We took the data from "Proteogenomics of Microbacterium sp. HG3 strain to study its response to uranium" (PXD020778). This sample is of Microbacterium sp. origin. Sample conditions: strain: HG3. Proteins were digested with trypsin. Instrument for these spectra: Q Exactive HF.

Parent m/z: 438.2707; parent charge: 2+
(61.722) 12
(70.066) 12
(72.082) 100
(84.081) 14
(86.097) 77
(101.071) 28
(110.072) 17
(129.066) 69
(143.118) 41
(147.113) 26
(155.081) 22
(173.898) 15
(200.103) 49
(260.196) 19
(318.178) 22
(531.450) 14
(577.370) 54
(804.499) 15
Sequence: AGAVGFLLK
Posterior probability: 99%
Runners-up: none
Modified residues: none | Explained intensity: 74% | Cleavages seen: 6 of 8 | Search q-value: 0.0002 | Observed mass: 874.527 Da | Order taken from the database: G5-L7
Peak annotations: 147.113 is y1 | 260.196 is y2 | 577.370 is y5 | 804.499 is y8 | 129.066 is b2 | 200.103 is b3 | 101.071 is a2 | 72.082 is imm V | 84.081 is imm K-NH3 | 86.097 is imm L/I